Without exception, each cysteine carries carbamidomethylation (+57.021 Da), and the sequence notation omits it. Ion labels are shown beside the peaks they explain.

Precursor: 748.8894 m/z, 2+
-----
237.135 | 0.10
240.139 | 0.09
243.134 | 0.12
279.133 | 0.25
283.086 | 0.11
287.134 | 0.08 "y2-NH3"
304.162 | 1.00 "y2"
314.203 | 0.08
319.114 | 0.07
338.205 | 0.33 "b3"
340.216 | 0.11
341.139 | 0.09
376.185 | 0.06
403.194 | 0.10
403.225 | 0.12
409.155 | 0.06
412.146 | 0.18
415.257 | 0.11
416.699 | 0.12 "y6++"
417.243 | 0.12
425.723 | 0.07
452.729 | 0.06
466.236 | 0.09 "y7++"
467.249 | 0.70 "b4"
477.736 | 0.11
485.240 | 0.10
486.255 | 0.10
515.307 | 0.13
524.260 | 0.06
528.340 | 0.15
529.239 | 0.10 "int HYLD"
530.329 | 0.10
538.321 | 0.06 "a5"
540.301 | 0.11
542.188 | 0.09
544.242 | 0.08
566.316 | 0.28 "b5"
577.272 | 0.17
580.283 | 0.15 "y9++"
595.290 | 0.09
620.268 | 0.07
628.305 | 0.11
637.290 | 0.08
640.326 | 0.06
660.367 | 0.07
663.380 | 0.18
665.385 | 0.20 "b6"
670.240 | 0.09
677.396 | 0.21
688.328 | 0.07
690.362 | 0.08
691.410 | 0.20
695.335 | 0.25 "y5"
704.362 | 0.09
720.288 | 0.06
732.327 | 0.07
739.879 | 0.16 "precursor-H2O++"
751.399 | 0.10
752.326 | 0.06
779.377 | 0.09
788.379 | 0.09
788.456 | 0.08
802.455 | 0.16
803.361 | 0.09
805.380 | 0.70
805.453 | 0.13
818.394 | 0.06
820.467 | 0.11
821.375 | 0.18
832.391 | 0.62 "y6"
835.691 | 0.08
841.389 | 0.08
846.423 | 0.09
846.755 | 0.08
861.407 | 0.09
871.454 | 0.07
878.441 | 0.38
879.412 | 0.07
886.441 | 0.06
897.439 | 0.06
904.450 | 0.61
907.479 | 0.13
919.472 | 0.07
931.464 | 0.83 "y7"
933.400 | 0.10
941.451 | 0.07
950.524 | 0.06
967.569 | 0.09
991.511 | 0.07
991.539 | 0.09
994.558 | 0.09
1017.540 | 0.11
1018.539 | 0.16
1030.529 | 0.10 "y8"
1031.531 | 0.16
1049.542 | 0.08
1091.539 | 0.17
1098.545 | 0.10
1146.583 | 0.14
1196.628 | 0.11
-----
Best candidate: [Gln->pyro-Glu]-QIIEVVHYLDER
Match probability: 0.99
Runners-up: n/a
Modifications: cyclisation to pyroglutamate on the N-terminus; Precursor error: -1.9 ppm; Intensity explained: 34%; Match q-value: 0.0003; Stretches of unproven order: Q1-I3, Y8-D10, E11-R12

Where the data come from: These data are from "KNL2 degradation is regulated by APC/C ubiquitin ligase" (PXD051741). Biological source: Arabidopsis thaliana. Conditions of this sample: extract: IgG bead affinity purification, in-gel tryptic digest. Proteins were proteolysed with trypsin. The mass spectrometer was maXis.